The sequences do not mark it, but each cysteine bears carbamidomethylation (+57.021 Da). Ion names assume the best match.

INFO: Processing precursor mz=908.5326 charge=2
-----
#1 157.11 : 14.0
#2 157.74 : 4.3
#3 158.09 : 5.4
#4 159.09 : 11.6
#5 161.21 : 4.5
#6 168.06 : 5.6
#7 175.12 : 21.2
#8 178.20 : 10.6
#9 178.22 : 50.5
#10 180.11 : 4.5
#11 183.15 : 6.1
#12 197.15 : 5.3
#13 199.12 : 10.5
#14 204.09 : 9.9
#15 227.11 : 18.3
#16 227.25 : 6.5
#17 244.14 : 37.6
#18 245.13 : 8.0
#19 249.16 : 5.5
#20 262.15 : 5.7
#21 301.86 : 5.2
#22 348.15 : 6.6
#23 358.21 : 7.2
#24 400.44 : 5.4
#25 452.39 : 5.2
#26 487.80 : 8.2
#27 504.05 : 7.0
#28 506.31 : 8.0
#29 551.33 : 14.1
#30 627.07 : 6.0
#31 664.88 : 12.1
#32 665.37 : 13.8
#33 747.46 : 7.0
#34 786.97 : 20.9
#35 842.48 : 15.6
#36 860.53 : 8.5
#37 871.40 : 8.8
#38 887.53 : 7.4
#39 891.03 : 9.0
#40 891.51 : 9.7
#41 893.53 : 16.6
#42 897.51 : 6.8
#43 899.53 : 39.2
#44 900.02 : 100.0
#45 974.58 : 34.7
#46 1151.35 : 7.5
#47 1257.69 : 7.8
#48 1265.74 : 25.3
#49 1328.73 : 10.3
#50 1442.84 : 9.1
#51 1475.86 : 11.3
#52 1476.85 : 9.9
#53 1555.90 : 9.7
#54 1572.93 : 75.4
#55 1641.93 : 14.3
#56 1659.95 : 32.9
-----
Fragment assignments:
175.12 → y1 +R
262.15 → y2 +S
842.48 → y7
1265.74 → y11
1475.86 → y13 +PL
1572.93 → y14 +P
786.97 → y14++
1659.95 → y15 +S
244.14 → b2 +RS
551.33 → b5 +PPL
747.46 → b7 +PV
860.53 → b8 +L
974.58 → b9 +N
487.80 → b9++
1257.69 → b11 +PW
1328.73 → b12 +A
664.88 → b12++
1641.93 → b15 +LLS
157.11 → y1-H2O
158.09 → y1-NH3
245.13 → y2-NH3
358.21 → y3-NH3
1555.90 → y14-NH3
227.11 → b2-NH3
899.53 → precursor-H2O++
900.02 → precursor-NH3++
159.09 → imm. W
665.37 → b12++ isotope
Rank 1: RSPPLPVLNPWALLSR
Chance of being right: 0.99
Elemental formula: C85H138N24O20; Theoretical neutral mass: 1815.0519 Da; Error: -0.7 ppm; Explained intensity: 70%

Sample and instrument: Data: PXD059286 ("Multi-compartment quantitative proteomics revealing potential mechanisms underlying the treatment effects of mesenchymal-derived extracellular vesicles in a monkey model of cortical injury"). Source organism: Macaca mulatta. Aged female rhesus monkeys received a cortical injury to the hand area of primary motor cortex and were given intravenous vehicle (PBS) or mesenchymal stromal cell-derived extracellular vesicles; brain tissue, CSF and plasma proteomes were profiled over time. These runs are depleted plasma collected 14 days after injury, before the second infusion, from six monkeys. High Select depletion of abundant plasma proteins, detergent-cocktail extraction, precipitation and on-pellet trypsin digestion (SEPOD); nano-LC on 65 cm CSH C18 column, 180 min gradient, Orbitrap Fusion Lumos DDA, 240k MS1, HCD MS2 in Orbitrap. Recorded for this sample: material: depleted plasma; health: cortical injury of primary motor cortex; time: 14 days after injury (before second infusion). Enzymatic digestion was performed using trypsin. Instrument = Orbitrap Fusion Lumos; fragmentation = HCD.